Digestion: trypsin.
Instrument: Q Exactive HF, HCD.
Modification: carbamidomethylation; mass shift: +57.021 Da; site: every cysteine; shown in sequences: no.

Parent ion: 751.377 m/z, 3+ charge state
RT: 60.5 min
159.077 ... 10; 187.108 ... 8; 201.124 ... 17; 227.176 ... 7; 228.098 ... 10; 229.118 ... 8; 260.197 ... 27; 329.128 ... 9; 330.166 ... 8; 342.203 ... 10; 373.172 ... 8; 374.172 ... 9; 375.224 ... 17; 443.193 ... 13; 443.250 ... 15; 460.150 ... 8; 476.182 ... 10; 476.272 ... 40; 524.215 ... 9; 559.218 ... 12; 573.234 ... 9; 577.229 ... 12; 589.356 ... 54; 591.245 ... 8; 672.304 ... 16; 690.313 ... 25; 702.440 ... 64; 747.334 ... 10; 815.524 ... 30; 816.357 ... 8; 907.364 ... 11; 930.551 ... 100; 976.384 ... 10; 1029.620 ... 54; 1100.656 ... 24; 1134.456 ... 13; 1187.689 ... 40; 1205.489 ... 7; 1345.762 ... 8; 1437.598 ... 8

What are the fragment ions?
y2 at 260.197 | y3 at 375.224 | y4 at 476.272 | y5 at 589.356 | y6 at 702.440 | y7 at 815.524 | y8 at 930.551 | y9 at 1029.620 | y10 at 1100.656 | y11 at 1187.689 | y13 at 1345.762 | b2 at 187.108 | b4 at 476.182 | b5 at 577.229 | b6 at 690.313 | b7 at 747.334 | b8 at 907.364 | b14 at 1437.598 | b3-H2O at 329.128 | b5-H2O at 559.218 | b6-H2O at 672.304 | b9-H2O at 976.384 | b11-H2O at 1134.456 | b12-H2O at 1205.489 | internal SA at 159.077 | internal DI-CO at 201.124 | internal II at 227.176 | internal DI at 229.118 | internal ITD at 330.166 | internal DII at 342.203 | internal SAVD at 373.172 | internal IITD at 443.250

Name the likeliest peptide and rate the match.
{"VSCETLGCSASAVDIIITDIK": "high, 99%"}

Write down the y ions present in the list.
y2, y3, y4, y5, y6, y7, y8, y9, y10, y11 and y13.

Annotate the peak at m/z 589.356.
The peak at m/z 589.356 is y5: the last 5 residues (ITDIK), charge 1+.

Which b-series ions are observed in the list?
b2, b4, b5, b6, b7, b8 and b14.